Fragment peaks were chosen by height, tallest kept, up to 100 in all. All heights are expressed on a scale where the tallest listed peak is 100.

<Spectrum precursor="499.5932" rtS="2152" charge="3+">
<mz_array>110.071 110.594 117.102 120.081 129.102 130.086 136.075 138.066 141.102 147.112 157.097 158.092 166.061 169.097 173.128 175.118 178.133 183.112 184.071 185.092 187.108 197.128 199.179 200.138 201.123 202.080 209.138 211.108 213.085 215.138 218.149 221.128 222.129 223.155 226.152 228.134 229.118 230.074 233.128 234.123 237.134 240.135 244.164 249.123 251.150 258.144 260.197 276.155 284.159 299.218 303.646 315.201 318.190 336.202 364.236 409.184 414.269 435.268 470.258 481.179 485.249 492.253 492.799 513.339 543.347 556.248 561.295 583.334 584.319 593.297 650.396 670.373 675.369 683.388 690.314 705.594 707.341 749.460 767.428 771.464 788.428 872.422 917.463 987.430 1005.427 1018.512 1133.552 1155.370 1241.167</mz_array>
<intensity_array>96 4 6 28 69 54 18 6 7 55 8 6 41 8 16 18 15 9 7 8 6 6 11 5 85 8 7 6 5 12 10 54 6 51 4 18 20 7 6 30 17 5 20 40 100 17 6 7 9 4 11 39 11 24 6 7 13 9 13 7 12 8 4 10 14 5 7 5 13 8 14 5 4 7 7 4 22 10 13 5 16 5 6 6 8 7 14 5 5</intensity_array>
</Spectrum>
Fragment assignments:
110.07 → imm(H)
129.10 → y1-H2O+
130.09 → y1-NH3+
147.11 → y1+
223.16 → a2+
240.14 → b4++
251.15 → b2+
258.14 → y2-H2O+
276.16 → y2+
364.24 → b3+
561.30 → y4+
788.43 → y6+
917.46 → y7+
1018.51 → y8+
1133.55 → y9+
Proposed peptide: LHIDTENLREEK
Match confidence: 0.99
Close rivals: nothing close
Mods: none | Formula: C63H105N19O23 | Theoretical neutral mass: 1495.7631 Da | Error: -3.5 ppm | Bond coverage: 8 of 11 | Source protein: Sarcolemmal membrane-associated protein (SLMAP, Q14BN4) | Residues: 555-566 | Neutral mass: 1495.758 Da | Order not fixed by the main ion series: L1-H2, N7-L8, R9-E10

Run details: Species in the dataset: Caenorhabditis elegans and Homo sapiens. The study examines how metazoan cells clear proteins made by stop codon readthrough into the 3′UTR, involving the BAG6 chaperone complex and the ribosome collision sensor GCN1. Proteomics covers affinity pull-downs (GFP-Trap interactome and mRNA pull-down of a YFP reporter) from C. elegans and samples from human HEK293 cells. Cleavage enzyme: trypsin. Setup: Q Exactive HF, HCD.